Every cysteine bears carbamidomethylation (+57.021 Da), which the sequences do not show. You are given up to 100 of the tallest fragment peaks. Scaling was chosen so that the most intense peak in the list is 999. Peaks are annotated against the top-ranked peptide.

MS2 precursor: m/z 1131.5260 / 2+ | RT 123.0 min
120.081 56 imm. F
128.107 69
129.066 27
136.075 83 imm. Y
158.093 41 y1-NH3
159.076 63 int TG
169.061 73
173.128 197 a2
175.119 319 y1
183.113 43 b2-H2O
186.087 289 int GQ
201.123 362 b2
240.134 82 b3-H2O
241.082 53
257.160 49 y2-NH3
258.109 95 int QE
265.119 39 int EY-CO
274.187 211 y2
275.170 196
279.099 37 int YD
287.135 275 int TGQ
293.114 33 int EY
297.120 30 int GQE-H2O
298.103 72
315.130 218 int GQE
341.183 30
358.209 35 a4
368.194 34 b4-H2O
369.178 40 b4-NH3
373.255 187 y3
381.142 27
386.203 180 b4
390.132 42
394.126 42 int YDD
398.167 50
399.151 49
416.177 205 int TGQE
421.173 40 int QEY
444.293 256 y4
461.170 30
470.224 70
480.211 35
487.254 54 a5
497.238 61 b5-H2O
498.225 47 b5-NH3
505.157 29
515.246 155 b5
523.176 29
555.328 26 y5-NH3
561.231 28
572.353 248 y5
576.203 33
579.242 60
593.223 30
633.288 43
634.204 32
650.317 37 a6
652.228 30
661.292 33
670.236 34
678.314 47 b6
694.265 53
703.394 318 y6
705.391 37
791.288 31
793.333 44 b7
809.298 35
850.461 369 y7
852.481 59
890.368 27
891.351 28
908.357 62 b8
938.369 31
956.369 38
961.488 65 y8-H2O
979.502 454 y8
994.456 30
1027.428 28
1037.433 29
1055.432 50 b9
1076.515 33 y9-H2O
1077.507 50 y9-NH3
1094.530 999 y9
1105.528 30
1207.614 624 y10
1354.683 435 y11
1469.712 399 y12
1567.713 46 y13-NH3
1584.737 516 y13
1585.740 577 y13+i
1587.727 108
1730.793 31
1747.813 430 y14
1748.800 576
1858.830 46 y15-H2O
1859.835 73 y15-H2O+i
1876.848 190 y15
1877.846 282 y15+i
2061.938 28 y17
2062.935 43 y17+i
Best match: VTGQEYDDFIDEFMQAVVR
Assignment confidence: 99%
Close rivals: none
Formula: C100H148N24O34S
Error: +2.8 ppm
Bond coverage: 16 of 18
Measured neutral mass: 2261.037 Da
Order not fixed by the main ion series: V1-T2, G3-Q4

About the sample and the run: The proteins were cleaved with trypsin. Measured on Q Exactive HF.